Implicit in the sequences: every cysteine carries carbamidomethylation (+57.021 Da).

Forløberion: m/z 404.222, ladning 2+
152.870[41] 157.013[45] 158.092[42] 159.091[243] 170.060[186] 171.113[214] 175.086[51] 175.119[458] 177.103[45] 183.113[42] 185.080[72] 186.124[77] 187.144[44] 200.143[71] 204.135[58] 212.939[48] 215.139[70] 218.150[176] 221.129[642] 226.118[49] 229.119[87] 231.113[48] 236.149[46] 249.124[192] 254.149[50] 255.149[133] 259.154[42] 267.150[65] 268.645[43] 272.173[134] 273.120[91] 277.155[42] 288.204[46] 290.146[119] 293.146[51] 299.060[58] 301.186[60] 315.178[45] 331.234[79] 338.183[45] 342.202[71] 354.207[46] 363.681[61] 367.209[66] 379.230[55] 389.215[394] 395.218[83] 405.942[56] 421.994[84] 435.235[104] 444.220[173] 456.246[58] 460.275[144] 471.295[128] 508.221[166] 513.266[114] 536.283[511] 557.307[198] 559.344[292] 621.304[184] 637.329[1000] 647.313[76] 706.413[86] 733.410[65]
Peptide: GITFVDR
Confidence: near certain
Elemental formula: C36H58N10O11 | Calculated monoisotopic mass: 806.4287 Da | Share of listed intensity explained: 36% | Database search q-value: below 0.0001 | Source protein: Peptide deformylase (def, O66847) | Neutral mass: 806.429 Da | Order not fixed by the main ion series: G1-I2
Marked peaks:
158.092: y(1)-NH3
171.113: b(2)
175.119: y(1)
254.149: b(3)-H2O
268.645: y(4)++
273.120: y(2)-NH3
290.146: y(2)
389.215: y(3)
395.218: parent-H2O++
536.283: y(4)
637.329: y(5)
Probably mixed in: TFVEIAK, charge 2, m/z 404.23; its peaks: y(2) 218.150, b(2) 249.124, y(3) 331.234, y(4) 460.275, y(5) 559.344, y(6) 706.413

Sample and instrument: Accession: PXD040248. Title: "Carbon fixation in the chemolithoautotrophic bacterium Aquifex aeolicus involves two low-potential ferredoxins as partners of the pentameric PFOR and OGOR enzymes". This one is from Aquifex aeolicus. Sample conditions: strain: VF5; material: cells; medium: SME mineral medium with thiosulfate under H2/CO2; time: late exponential phase; extract: total protein extract (5% SDS), S-Trap digestion. The protease used was trypsin. MS/MS on Q Exactive, fragmentation by HCD.